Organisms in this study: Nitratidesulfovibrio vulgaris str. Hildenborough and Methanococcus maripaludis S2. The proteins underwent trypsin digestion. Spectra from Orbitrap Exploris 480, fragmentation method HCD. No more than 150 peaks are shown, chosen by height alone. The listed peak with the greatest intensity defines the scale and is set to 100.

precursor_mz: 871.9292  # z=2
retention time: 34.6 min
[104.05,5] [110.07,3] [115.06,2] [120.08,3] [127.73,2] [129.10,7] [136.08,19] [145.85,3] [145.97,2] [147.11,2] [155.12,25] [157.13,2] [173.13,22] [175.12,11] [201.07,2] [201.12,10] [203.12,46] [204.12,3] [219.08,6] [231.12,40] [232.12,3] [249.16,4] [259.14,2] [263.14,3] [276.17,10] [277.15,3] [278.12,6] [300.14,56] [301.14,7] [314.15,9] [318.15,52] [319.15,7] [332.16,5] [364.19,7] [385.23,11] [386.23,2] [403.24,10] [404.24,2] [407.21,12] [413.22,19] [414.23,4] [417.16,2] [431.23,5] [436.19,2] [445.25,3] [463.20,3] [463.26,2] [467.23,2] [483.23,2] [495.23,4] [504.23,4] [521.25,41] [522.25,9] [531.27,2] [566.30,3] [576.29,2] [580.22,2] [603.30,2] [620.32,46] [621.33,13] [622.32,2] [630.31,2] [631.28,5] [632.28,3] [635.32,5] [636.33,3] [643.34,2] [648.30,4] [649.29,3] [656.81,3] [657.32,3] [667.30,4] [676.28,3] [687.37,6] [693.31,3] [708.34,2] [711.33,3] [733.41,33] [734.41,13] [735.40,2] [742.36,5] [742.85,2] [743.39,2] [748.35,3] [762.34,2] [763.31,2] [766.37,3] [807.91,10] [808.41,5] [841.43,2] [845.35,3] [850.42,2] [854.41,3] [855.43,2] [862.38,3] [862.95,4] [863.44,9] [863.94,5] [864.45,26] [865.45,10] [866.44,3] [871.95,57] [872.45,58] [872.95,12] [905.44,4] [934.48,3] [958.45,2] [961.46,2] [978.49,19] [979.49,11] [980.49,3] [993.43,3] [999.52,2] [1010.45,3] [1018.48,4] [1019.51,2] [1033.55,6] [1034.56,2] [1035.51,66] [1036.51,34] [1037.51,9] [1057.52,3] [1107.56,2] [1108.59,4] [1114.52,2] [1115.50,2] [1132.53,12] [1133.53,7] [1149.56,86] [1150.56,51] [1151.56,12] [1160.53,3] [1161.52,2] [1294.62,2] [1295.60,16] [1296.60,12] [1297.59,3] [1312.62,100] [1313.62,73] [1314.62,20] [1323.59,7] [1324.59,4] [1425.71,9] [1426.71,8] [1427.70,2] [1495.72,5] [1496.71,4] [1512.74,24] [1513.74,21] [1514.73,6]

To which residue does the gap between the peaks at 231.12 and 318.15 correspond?
The peaks are 87.03 apart, matching serine (S) with residue mass 87.03.

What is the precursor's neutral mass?
It is 1741.844 Da, since (m/z − 1.00728) × 2 gives that value.

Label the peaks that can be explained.
- y1, 175.12
- y2, 276.17
- y3, 407.21
- y4, 521.25
- y5, 620.32
- y6, 733.41
- y7, 864.45
- y8, 978.49
- y9, 1035.51
- y10, 1149.56
- y11, 1312.62
- y11^2, 656.81
- y12, 1425.71
- y13, 1512.74
- b2, 231.12
- b3, 318.15
- b4, 431.23
- b6, 708.34
- b9, 1010.45
- y2-NH3, 259.14
- y4-NH3, 504.23
- y5-NH3, 603.30
- y8-NH3, 961.46
- y9-NH3, 1018.48
- y10-NH3, 1132.53
- y11-NH3, 1295.60
- y11-NH3^2, 648.30
- y13-NH3, 1495.72
- b3-H2O, 300.14
- b4-H2O, 413.22
- b5-H2O, 576.29
- b8-NH3, 862.38
- a2, 203.12
- a4, 403.24
- internal SI-CO, 173.13
- internal MS-H2O, 201.07
- internal SI, 201.12
- internal MS, 219.08
- internal IY-CO, 249.16
- internal IY, 277.15
- internal YN, 278.12
- internal MSI-H2O, 314.15
- internal MSI, 332.16
- internal SIY, 364.19
- internal NGNM, 417.16
- internal MSIY, 495.23
- immonium M, 104.05
- immonium Y, 136.08
- a2 13C, 204.12
- b2 13C, 232.12
- b3-H2O 13C, 301.14
- b3 13C, 319.15
- a4 13C, 404.24
- b4-H2O 13C, 414.23
- y4 13C, 522.25
- y5 13C, 621.33
- y11^2 13C, 657.32
- y6 13C, 734.41
- y7 13C, 865.45
- y8 13C, 979.49
- y8 13C2, 980.49
- y9 13C, 1036.51
- y9 13C2, 1037.51
- y10-NH3 13C, 1133.53
- y10 13C, 1150.56
- y10 13C2, 1151.56
- y11-NH3 13C, 1296.60
- y11 13C, 1313.62
- y11 13C2, 1314.62
- y12 13C, 1426.71
- y12 13C2, 1427.70
- y13 13C, 1513.74
- y13 13C2, 1514.73

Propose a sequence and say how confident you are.
VMSIYNGNMIVNMTR
Confidence: very strong

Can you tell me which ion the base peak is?
The peak at m/z 1312.62 comes from y11, that is, the last 11 residues (YNGNMIVNMTR), charge 1+.

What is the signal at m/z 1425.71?
Peak m/z 1425.71 -> y12: the last 12 residues (IYNGNMIVNMTR), charge 1+.